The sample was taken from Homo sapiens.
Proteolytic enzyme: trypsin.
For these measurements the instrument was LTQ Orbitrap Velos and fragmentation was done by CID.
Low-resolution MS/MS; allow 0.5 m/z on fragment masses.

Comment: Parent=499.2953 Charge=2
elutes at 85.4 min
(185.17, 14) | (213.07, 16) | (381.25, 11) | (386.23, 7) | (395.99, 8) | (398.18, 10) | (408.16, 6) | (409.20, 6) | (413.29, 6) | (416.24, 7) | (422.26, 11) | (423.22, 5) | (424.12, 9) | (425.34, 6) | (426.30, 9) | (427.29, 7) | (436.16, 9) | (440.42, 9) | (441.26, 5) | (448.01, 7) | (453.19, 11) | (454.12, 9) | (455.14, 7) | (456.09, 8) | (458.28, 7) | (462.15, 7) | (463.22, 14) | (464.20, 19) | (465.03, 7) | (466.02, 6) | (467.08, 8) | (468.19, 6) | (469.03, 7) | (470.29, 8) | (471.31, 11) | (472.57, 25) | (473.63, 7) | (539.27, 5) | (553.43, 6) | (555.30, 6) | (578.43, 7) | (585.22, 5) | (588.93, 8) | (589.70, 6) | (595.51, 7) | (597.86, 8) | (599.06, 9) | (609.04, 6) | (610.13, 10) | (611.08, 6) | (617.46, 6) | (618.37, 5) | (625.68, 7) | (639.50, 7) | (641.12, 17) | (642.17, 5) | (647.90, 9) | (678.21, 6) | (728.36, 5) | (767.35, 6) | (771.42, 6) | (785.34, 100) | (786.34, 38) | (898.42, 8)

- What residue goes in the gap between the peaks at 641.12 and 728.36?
  Gap 87.24: serine (S), residue mass 87.03.

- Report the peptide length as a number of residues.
  Residues: 9.

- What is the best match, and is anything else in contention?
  {"VLGSFLPEK(+8)": "99%"}

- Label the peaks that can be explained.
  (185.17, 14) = a2 | (213.07, 16) = b2 | (381.25, 11) = y3 | (386.23, 7) = unassigned | (395.99, 8) = unassigned | (398.18, 10) = unassigned | (408.16, 6) = unassigned | (409.20, 6) = unassigned | (413.29, 6) = unassigned | (416.24, 7) = unassigned | (422.26, 11) = unassigned | (423.22, 5) = unassigned | (424.12, 9) = unassigned | (425.34, 6) = unassigned | (426.30, 9) = unassigned | (427.29, 7) = unassigned | (436.16, 9) = unassigned | (440.42, 9) = unassigned | (441.26, 5) = unassigned | (448.01, 7) = unassigned | (453.19, 11) = unassigned | (454.12, 9) = unassigned | (455.14, 7) = unassigned | (456.09, 8) = unassigned | (458.28, 7) = unassigned | (462.15, 7) = unassigned | (463.22, 14) = unassigned | (464.20, 19) = unassigned | (465.03, 7) = unassigned | (466.02, 6) = unassigned | (467.08, 8) = unassigned | (468.19, 6) = unassigned | (469.03, 7) = unassigned | (470.29, 8) = unassigned | (471.31, 11) = unassigned | (472.57, 25) = unassigned | (473.63, 7) = unassigned | (539.27, 5) = unassigned | (553.43, 6) = unassigned | (555.30, 6) = unassigned | (578.43, 7) = unassigned | (585.22, 5) = unassigned | (588.93, 8) = unassigned | (589.70, 6) = unassigned | (595.51, 7) = unassigned | (597.86, 8) = unassigned | (599.06, 9) = unassigned | (609.04, 6) = unassigned | (610.13, 10) = unassigned | (611.08, 6) = unassigned | (617.46, 6) = b6 | (618.37, 5) = unassigned | (625.68, 7) = unassigned | (639.50, 7) = unassigned | (641.12, 17) = y5 | (642.17, 5) = y5+i | (647.90, 9) = unassigned | (678.21, 6) = unassigned | (728.36, 5) = y6 | (767.35, 6) = y7-H2O | (771.42, 6) = unassigned | (785.34, 100) = y7 | (786.34, 38) = y7+i | (898.42, 8) = y8

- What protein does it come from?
  Microtubule-actin cross-linking factor 1, isoforms 1/2/3/4/5 (MACF1, Q9UPN3), residues 3271 to 3279.

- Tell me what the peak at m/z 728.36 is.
  The m/z 728.36 peak is y6, meaning the last 6 residues (SFLPEK), charge 1+.

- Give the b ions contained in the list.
  b2 and b6.

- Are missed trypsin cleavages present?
  No site was missed.